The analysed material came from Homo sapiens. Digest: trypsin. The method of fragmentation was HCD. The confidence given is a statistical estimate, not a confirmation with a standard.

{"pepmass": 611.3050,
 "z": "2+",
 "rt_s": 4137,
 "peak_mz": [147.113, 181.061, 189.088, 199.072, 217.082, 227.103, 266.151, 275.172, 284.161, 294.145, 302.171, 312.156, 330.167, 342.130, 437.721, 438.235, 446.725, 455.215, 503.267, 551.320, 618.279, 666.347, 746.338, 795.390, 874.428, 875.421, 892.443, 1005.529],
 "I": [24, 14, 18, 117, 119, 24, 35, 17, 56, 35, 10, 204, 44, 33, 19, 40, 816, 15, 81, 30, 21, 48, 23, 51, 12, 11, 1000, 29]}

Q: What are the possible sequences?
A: ESIPEDLYQK
ID confidence: 0.99

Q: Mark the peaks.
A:
147.11 → y(1)+
275.17 → y(2)+
438.24 → y(3)+
551.32 → y(4)+
666.35 → y(5)+
795.39 → y(6)+
892.44 → y(7)+
446.73 → y(7)++
1005.53 → y(8)+
503.27 → y(8)++
217.08 → b(2)+
330.17 → b(3)+
874.43 → y(7)-H2O+
875.42 → y(7)-NH3+
437.72 → y(7)-H2O++
199.07 → b(2)-H2O+
312.16 → b(3)-H2O+
189.09 → a(2)+
302.17 → a(3)+
227.10 → int PE
342.13 → int PED
455.22 → int IPED
618.28 → int PEDLY
746.34 → int PEDLYQ

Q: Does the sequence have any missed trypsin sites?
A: No missed sites.

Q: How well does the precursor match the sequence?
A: Calculated m/z: 611.3035; error: +2.4 ppm.

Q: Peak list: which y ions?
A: y1, y2, y3, y4, y5, y6, y7 and y8.